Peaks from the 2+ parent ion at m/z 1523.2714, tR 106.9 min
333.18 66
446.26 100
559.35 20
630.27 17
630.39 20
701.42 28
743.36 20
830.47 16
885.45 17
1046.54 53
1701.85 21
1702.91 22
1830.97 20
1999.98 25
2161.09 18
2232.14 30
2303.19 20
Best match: ADSVDAALAASAGDKSVEQ[Deamidated]VISEEAAIIGEK, moderate, 75% or ADSVDAALAASAGDKSVEQVISEEAAIIGEK via the M+1 peak, very low, 5% or something else, very low, 20%
Either deamidation, or the instrument picked a heavier isotope.
Observed mass: 3044.528 Da
Peaks accounted for, taking the likeliest candidate:
333.18: y3
446.26: y4
559.35: y5
630.27: b7
630.39: y6
701.42: y7
743.36: b8
830.47: y8
885.45: b10
1046.54: y10
1702.91: y16
1830.97: y17
1999.98: b21
2161.09: y21
2232.14: y22
2303.19: y23

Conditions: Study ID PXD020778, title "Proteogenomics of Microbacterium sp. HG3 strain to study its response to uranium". Organism: Microbacterium sp. Sample details: strain: HG3. The peptides come from proteins digested with trypsin. MS instrument: Q Exactive HF.